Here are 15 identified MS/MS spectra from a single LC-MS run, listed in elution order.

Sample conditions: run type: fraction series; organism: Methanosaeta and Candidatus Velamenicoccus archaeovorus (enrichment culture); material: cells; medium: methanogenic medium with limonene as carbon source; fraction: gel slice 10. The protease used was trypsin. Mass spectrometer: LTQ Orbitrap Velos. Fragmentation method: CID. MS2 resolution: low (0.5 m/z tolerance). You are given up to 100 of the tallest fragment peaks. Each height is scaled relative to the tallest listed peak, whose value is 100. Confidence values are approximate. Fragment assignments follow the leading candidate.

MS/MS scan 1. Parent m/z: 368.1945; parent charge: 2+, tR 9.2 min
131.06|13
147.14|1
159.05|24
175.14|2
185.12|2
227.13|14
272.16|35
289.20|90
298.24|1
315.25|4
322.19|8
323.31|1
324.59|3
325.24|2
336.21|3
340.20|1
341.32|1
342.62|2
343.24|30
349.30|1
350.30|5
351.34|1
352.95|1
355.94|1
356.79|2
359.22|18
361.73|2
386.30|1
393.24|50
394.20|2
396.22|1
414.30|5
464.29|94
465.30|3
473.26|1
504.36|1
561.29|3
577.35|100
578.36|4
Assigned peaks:
175.14  y1
322.19  y2
393.24  y3
464.29  y4
577.35  y5
289.20  y5^2+
159.05  b2
272.16  b3
343.24  b4
414.30  b5
561.29  b6
325.24  b4-18
131.06  a2
315.25  a4
359.22  p-18^2+
394.20  y3 13C
465.30  y4 13C
578.36  y5 13C
Top candidate: SALAAM[+15.9949]R - 0.99
PTMs: oxidation on M6 | Chemical formula: C29H54N10O10S

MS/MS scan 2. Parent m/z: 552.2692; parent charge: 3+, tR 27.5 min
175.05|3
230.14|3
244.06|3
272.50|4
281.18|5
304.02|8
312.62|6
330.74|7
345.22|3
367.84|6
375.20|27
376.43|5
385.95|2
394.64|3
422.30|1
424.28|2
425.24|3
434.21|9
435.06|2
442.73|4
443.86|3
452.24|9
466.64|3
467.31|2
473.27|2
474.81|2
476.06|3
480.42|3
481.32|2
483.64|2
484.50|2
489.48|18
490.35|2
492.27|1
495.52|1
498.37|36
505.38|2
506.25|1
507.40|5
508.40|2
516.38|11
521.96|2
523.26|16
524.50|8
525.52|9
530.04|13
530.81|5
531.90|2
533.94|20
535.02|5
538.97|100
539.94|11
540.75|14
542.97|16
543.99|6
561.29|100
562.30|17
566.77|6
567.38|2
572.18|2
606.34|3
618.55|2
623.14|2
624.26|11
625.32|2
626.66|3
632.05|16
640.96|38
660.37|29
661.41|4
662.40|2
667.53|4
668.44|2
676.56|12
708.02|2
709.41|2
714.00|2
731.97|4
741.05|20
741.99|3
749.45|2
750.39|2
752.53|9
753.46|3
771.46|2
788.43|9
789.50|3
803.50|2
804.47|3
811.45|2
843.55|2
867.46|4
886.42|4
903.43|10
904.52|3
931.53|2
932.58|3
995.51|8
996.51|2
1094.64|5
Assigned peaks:
175.05  y1
304.02  y2
375.20  y3
561.29  y4
281.18  y4^2+
660.37  y5
788.43  y6
903.43  y7
452.24  y7^2+
516.38  y8^2+
566.77  y9^2+
424.28  b4
523.26  b5
624.26  b6
312.62  b6^2+
867.46  b8
434.21  b8^2+
995.51  b9
498.37  b9^2+
1094.64  b10
640.96  b11^2+
676.56  b12^2+
741.05  b13^2+
886.42  y7-17
606.34  b6-18
489.48  b9-18^2+
538.97  b10-18^2+
632.05  b11-18^2+
562.30  y4 13C
625.32  b6 13C
661.41  y5 13C
789.50  y6 13C
904.52  y7 13C
996.51  b9 13C
Top candidate: HQGTVTQDQVWAER - 0.99
PTMs: none | Chemical formula: C70H107N23O24

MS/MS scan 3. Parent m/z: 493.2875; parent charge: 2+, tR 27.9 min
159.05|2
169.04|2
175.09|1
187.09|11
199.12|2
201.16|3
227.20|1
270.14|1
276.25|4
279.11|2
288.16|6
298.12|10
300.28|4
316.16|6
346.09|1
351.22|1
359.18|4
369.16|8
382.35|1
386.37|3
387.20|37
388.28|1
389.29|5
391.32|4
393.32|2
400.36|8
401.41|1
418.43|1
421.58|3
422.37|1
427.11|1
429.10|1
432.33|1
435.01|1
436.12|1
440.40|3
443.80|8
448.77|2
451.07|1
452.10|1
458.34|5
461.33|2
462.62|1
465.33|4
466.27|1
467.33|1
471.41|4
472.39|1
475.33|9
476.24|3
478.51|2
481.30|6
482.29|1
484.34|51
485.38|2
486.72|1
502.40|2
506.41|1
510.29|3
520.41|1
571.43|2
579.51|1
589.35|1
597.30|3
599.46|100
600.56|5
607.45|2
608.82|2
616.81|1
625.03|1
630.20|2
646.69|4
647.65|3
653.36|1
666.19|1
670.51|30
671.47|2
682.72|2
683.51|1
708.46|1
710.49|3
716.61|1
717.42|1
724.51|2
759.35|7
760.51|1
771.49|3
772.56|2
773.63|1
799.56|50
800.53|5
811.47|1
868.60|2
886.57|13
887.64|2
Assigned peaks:
288.16  y2
387.20  y3
502.40  y4
759.35  y6
599.46  b5
369.16  y3-18
199.12  a2
484.34  p-18^2+
388.28  y3 13C
600.56  b5 13C
760.51  y6 13C
Top candidate: LLEQDVLR - 0.95
PTMs: none | Chemical formula: C43H76N12O14

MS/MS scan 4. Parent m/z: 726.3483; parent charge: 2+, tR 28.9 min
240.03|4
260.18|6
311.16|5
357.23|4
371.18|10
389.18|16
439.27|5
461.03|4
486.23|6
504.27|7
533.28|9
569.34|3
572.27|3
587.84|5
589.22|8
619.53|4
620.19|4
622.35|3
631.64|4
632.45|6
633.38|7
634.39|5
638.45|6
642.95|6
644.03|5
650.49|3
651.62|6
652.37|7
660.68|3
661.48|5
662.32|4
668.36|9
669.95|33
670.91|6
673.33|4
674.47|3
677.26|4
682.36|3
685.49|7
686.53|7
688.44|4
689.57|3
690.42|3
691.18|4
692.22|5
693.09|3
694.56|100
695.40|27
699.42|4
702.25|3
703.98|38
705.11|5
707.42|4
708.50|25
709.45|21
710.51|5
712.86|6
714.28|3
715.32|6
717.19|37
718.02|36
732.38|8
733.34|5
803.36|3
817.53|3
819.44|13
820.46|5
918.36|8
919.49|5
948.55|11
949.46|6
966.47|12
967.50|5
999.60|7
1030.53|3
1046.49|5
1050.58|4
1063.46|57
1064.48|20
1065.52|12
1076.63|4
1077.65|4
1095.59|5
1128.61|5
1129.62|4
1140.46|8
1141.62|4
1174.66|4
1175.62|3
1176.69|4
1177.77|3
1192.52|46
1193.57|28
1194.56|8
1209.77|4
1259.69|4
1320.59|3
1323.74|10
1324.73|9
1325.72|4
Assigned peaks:
260.18  y2
389.18  y3
504.27  y4
966.47  y8
1095.59  y9
1323.74  y11
357.23  b3
732.38  b6
948.55  b8
1063.46  b9
1192.52  b10
1320.59  b11
371.18  y3-18
714.28  b6-18
715.32  b6-17
1046.49  b9-17
819.44  y7 or b7
717.19  p-18^2+
967.50  y8 13C
1064.48  b9 13C
1193.57  b10 13C
1324.73  y11 13C
Top candidate: KDIEM[+15.9949]VSEDEKI - 0.99
PTMs: oxidation on M5 | Chemical formula: C60H102N14O25S

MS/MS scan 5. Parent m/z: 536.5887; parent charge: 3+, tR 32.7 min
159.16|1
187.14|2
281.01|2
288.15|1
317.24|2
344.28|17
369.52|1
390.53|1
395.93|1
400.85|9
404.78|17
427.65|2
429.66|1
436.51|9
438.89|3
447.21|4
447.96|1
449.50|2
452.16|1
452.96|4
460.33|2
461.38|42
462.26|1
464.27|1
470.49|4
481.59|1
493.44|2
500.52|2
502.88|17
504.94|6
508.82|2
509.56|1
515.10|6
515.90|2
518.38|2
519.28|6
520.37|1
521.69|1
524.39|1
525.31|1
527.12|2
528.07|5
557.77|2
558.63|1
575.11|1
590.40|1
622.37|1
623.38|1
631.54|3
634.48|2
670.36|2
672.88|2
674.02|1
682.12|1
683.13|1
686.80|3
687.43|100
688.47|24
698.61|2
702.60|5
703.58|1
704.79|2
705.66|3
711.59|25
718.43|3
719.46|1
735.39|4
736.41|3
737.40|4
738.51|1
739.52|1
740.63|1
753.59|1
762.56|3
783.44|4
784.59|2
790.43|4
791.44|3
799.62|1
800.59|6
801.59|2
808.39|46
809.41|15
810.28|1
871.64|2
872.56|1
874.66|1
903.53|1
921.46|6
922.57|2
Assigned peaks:
687.43  y6
344.28  y6^2+
800.59  y7
400.85  y7^2+
871.64  y8
436.51  y8^2+
493.44  y9^2+
711.59  y13^2+
737.40  b7
808.39  b8
404.78  b8^2+
921.46  b9
461.38  b9^2+
783.44  y7-17
790.43  b8-18
688.47  y6 13C
738.51  b7 13C
784.59  y7-17 13C
801.59  y7 13C
809.41  b8 13C
872.56  y8 13C
922.57  b9 13C
Top candidate: SVGSEYNALPNAEEK - 0.99
PTMs: none | Chemical formula: C68H106N18O27

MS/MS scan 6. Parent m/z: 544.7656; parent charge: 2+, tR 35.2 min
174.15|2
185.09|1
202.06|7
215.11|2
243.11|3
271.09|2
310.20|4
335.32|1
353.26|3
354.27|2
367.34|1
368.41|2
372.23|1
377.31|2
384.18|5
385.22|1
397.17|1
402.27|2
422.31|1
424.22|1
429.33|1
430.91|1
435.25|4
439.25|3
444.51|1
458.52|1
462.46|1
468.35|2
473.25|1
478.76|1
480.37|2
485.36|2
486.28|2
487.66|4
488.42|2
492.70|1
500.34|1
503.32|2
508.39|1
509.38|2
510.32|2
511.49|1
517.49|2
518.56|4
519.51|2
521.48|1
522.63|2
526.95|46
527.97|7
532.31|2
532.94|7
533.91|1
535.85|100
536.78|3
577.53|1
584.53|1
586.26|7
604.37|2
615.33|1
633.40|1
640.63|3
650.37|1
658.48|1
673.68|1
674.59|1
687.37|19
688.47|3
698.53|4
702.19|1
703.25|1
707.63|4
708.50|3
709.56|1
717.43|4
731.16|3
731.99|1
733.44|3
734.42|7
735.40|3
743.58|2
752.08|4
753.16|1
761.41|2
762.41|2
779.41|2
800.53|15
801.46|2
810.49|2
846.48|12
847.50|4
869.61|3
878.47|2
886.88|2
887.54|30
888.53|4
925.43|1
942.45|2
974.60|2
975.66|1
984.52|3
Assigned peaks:
310.20  y2
439.25  y3
586.26  y4
687.37  y5
800.53  y6
887.54  y7
974.60  y8
202.06  b2
503.32  b5
779.41  b7
869.61  y7-18
271.09  b3-18
384.18  b4-18
485.36  b5-18
535.85  p-18^2+
688.47  y5 13C
801.46  y6 13C
888.53  y7 13C
975.66  y8 13C
Top candidate: NSSLTFEYK - 0.99
PTMs: none | Chemical formula: C49H73N11O17

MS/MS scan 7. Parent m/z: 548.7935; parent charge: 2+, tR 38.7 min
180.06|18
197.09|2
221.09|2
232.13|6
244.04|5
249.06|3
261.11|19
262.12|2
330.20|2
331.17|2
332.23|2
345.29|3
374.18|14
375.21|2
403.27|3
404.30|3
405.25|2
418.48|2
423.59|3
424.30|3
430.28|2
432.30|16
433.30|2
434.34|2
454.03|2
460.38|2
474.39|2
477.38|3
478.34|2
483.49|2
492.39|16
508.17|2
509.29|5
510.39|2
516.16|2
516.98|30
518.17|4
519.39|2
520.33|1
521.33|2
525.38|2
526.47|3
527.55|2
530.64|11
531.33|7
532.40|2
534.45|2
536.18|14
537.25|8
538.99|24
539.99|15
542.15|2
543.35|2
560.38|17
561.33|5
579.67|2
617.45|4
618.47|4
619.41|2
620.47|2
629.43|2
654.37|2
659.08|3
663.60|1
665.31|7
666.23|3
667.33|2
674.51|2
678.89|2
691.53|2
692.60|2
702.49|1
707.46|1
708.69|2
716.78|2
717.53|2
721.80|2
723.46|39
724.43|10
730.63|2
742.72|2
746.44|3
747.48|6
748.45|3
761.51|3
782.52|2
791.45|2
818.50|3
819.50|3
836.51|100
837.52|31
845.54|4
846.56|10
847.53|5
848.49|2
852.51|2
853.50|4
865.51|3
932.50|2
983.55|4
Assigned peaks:
232.13  y2
345.29  y3
432.30  y4
560.38  y5
723.46  y6
836.51  y7
983.55  y8
492.39  y8^2+
261.11  b2
374.18  b3
665.31  b5
865.51  b7
818.50  y7-18
509.29  a4
375.21  b3 13C
433.30  y4 13C
561.33  y5 13C
666.23  b5 13C
724.43  y6 13C
837.52  y7 13C
Top candidate: IM[+15.9949]LYQSLGR - 0.99
PTMs: oxidation on M2 | Chemical formula: C48H81N13O14S

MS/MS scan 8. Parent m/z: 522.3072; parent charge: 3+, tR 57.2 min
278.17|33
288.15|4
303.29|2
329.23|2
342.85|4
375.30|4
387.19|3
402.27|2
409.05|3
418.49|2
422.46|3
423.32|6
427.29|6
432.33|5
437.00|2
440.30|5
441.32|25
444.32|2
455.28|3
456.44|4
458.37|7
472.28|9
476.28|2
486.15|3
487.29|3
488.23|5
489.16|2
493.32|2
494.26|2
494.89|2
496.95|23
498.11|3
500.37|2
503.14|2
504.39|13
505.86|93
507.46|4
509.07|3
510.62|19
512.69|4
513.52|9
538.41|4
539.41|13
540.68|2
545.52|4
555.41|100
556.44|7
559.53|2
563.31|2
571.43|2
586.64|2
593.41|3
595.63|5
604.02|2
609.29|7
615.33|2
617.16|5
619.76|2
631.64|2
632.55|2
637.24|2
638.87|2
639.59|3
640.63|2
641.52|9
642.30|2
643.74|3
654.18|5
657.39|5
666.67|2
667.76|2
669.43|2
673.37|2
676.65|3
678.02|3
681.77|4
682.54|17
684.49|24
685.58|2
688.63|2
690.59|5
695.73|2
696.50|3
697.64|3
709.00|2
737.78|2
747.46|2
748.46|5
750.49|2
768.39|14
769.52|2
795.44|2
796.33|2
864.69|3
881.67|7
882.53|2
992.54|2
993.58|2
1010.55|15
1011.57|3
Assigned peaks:
288.15  y2
458.37  y4
555.41  y5
278.17  y5^2+
684.49  y6
669.43  y12^2+
539.41  b5
768.39  b7
1010.55  b9
505.86  b9^2+
423.32  b4-17
496.95  b9-18^2+
441.32  b8^2+ or y4-17
556.44  y5 13C
685.58  y6 13C
769.52  b7 13C
1011.57  b9 13C
Top candidate: QVVLVDNLEPAVIR - 0.99
PTMs: none | Chemical formula: C70H121N19O21

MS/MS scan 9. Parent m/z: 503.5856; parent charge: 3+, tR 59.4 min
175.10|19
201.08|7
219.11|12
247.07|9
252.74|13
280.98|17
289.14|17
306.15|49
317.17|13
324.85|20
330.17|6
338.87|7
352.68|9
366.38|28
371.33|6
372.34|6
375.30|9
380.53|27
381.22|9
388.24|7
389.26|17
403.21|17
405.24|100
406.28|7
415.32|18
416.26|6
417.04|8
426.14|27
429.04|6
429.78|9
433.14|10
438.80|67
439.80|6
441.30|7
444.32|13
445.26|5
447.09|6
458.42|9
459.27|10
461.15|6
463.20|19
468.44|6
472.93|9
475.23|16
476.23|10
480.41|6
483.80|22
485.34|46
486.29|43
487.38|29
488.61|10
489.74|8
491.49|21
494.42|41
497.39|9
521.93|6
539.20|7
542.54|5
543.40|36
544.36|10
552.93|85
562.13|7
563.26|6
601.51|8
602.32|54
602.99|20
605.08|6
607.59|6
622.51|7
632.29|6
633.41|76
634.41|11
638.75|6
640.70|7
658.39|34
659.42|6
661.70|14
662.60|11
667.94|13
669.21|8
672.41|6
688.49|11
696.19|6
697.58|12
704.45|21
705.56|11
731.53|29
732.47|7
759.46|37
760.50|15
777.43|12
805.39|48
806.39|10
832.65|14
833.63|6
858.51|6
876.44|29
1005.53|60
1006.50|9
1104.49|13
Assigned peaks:
175.10  y1
306.15  y2
405.24  y3
252.74  y4^2+
633.41  y5
704.45  y6
483.80  y8^2+
444.32  b5
543.40  b6
658.39  b7
805.39  b8
403.21  b8^2+
876.44  b9
438.80  b9^2+
1005.53  b10
1104.49  b11
552.93  b11^2+
602.32  b12^2+
667.94  b13^2+
388.24  y3-17
858.51  b9-18
429.78  b9-18^2+
494.42  b10-18^2+
406.28  y3 13C
445.26  b5 13C
544.36  b6 13C
634.41  y5 13C
659.42  b7 13C
806.39  b8 13C
1006.50  b10 13C
Top candidate: VSGAEVDFAEVVMR - 0.99
PTMs: none | Chemical formula: C65H105N17O22S

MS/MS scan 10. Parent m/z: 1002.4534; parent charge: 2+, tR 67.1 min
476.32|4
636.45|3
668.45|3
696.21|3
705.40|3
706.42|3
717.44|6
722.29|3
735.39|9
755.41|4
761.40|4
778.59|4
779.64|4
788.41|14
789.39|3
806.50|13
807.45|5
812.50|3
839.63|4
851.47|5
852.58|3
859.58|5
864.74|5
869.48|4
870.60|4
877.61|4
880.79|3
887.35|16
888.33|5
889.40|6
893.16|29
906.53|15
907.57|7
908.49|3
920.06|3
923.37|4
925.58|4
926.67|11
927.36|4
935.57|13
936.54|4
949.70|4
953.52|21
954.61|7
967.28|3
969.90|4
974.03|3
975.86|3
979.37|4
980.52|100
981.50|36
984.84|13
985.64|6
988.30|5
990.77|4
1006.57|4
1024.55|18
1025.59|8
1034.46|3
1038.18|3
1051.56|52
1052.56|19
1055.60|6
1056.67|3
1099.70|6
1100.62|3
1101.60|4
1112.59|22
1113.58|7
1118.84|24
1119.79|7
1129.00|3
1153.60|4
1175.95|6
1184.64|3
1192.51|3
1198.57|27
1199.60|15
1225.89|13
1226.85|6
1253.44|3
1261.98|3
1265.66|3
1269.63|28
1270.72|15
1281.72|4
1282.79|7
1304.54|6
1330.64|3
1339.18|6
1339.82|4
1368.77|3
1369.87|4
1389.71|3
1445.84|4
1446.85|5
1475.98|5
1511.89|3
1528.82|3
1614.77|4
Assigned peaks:
668.45  y5
755.41  y6
812.50  y7
980.52  y9
1051.56  y10
1198.57  y11
1269.63  y12
1368.77  y13
887.35  y16^2+
636.45  b5
735.39  b6
806.50  b7
953.52  b8
1024.55  b9
1614.77  b15
717.44  b6-18
788.41  b7-18
935.57  b8-18
1006.57  b9-18
925.58  a8
789.39  b7-18 13C
807.45  b7 13C
936.54  b8-18 13C
954.61  b8 13C
981.50  y9 13C
1025.59  b9 13C
1052.56  y10 13C
1199.60  y11 13C
1270.72  y12 13C
Top candidate: TEFEEVAFAPAGSMFDQK - 0.99
PTMs: none | Chemical formula: C90H130N20O30S

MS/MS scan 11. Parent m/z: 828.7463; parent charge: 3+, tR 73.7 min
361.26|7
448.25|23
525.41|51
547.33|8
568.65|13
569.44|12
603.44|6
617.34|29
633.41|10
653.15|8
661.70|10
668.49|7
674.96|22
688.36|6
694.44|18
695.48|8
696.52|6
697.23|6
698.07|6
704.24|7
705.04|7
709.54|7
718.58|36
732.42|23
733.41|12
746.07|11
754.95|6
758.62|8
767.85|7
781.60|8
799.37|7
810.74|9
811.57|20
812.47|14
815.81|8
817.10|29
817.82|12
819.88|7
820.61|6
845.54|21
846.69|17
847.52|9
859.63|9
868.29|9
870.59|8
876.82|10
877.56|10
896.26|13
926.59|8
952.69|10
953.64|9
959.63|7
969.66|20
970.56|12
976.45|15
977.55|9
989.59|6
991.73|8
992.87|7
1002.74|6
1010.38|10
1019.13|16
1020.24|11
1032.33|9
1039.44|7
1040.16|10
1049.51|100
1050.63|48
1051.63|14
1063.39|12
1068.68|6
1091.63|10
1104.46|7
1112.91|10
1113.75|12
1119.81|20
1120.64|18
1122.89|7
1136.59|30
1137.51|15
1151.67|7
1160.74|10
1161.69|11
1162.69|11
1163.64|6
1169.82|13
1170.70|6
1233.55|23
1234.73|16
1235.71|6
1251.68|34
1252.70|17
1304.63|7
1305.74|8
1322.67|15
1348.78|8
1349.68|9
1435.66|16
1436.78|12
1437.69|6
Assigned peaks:
361.26  y3
448.25  y4
547.33  y5
694.44  y6
1049.51  y9
525.41  y9^2+
1136.59  y10
1251.68  y11
1322.67  y12
754.95  y14^2+
820.61  y15^2+
926.59  y17^2+
633.41  b5
732.42  b6
845.54  b7
976.45  b8
1091.63  b9
1348.78  b12
674.96  b12^2+
1435.66  b13
718.58  b13^2+
969.66  b17^2+
1019.13  b18^2+
1169.82  b21^2+
1304.63  y12-18
688.36  y13-18^2+
1160.74  b21-18^2+
617.34  b11^2+ or y11-18^2+
1233.55  b11 or y11-18
695.48  y6 13C
733.41  b6 13C
977.55  b8 13C
1050.63  y9 13C
1137.51  y10 13C
1252.70  y11 13C
1349.68  b12 13C
1436.78  b13 13C
Top candidate: LKEDFVLMDAADSPEEFVSTIK - 0.99
PTMs: none | Chemical formula: C111H174N24O38S

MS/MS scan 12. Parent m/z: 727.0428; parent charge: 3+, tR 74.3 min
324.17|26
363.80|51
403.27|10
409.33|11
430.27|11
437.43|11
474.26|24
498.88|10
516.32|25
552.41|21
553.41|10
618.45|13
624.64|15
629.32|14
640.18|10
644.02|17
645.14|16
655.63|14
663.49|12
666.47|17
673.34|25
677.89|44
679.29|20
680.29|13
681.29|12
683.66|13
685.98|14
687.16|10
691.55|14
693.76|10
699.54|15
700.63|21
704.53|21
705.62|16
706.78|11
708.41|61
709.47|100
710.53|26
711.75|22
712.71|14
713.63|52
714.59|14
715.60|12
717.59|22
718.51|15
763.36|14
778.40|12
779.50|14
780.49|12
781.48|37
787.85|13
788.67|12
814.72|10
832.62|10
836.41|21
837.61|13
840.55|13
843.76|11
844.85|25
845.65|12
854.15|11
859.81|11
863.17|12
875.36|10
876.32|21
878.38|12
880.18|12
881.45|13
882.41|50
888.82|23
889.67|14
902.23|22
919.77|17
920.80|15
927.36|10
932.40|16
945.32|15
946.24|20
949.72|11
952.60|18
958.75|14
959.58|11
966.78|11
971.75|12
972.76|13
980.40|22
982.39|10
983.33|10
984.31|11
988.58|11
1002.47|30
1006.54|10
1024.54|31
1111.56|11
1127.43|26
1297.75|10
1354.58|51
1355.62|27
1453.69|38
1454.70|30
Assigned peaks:
403.27  y3
516.32  y4
629.32  y5
363.80  y6^2+
882.41  y8
474.26  b5
1024.54  b10
1111.56  b11
1354.58  b14
677.89  b14^2+
1453.69  b15
832.62  b17^2+
708.41  y6-18
709.47  y6-17
763.36  b8-18
781.48  y14^2+ or b8
710.53  y6-17 13C
1355.62  b14 13C
1454.70  b15 13C
Top candidate: VGVAFGSYGWSGEGVPILIDR - 0.99
PTMs: none | Chemical formula: C101H151N25O29

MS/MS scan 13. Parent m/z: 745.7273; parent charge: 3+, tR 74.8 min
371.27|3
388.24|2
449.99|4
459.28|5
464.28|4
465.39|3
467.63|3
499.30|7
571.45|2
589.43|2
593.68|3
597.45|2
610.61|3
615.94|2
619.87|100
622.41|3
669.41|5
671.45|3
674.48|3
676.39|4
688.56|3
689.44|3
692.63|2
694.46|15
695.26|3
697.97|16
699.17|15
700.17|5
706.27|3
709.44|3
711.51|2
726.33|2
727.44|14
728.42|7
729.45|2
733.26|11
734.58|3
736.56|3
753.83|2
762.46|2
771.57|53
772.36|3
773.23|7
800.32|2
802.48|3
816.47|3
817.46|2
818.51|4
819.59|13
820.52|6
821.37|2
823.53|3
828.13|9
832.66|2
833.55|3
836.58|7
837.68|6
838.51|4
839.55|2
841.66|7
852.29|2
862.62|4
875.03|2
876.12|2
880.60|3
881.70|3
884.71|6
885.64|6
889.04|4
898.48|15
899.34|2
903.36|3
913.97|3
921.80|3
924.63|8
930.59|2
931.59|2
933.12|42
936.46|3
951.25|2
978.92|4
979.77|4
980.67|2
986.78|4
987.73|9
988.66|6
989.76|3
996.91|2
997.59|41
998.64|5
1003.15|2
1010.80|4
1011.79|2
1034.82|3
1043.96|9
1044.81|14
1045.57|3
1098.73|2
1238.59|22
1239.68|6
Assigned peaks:
388.24  y3
459.28  y4
622.41  y5
1238.59  y10
619.87  y10^2+
669.41  y11^2+
697.97  y12^2+
771.57  y13^2+
828.13  y14^2+
933.12  y16^2+
694.46  b6
898.48  b8
997.59  b9
924.63  b16^2+
823.53  b7-18
1044.81  y18-18^2+ or b18^2+
899.34  b8 13C
998.64  b9 13C
1239.68  y10 13C
Top candidate: EQIPLIFGVPQEDFYAQLK - 0.99
PTMs: none | Chemical formula: C106H159N23O30

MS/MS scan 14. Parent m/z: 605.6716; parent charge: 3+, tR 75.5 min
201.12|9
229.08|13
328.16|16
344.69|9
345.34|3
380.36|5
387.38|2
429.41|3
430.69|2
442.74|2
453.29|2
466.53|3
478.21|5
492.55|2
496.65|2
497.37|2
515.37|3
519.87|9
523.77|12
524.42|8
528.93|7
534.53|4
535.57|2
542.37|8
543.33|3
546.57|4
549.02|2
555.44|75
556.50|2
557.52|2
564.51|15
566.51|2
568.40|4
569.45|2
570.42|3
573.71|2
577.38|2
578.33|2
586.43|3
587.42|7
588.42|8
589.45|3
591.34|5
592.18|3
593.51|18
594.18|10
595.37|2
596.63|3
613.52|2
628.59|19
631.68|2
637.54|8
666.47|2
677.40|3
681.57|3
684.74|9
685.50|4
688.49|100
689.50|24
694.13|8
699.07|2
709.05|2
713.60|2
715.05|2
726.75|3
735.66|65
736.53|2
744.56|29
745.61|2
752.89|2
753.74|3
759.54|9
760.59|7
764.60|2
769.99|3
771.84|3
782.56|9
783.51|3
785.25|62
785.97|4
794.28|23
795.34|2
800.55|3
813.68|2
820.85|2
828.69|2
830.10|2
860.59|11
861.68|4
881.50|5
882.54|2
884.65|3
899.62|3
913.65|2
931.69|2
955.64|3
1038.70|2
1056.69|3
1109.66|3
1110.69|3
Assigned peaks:
387.38  y3
534.53  y4
591.34  y5
688.49  y6
344.69  y6^2+
759.54  y7
860.59  y8
931.69  y9
466.53  y9^2+
637.54  y13^2+
694.13  y14^2+
744.56  y15^2+
794.28  y16^2+
229.08  b2
328.16  b3
429.41  b4
542.37  b5
613.52  b6
884.65  b9
955.64  b10
1056.69  b11
564.51  b12^2+
628.59  y13-18^2+
735.66  y15-18^2+
785.25  y16-18^2+
524.42  b5-18
666.47  b7-18
519.87  b11-18^2+
1109.66  b12-18
555.44  b12-18^2+
201.12  a2
535.57  y4 13C
543.33  b5 13C
689.50  y6 13C
861.68  y8 13C
1110.69  b12-18 13C
Top candidate: DLVTIAAEAATAPGFLVR - 0.99
PTMs: none | Chemical formula: C82H135N21O25

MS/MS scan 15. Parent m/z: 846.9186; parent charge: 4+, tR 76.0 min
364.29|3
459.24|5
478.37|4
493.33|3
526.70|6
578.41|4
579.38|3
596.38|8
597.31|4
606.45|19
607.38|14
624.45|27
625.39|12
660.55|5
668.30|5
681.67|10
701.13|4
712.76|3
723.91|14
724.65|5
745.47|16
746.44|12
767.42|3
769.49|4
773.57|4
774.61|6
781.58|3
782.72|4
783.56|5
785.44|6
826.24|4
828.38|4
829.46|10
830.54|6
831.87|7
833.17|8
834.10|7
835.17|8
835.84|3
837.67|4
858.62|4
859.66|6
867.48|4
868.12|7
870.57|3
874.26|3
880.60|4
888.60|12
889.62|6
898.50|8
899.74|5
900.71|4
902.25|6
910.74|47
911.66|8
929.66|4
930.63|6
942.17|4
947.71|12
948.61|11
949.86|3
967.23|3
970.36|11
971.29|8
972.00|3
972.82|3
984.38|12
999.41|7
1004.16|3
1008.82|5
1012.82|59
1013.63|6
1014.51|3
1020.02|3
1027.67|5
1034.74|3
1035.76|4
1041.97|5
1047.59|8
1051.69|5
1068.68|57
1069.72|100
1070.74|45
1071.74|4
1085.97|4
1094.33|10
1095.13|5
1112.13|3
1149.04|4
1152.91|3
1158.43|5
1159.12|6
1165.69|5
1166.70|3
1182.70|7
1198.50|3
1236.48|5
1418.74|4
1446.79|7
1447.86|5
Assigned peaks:
660.55  y6
773.57  y7
888.60  y8
1051.69  y9
1165.69  y10
1446.79  y13
723.91  y13^2+
910.74  y16^2+
984.38  y17^2+
1012.82  y18^2+
1094.33  y19^2+
785.44  b7
898.50  b8
681.67  b12^2+
1418.74  b13
970.36  b17^2+
880.60  b8-18
889.62  y8 13C
1166.70  y10 13C
1447.86  y13 13C
Top candidate: EEDIAQVLTAQYGFPYLPLANYDIDAEVAR - 0.99
PTMs: none | Chemical formula: C154H230N36O50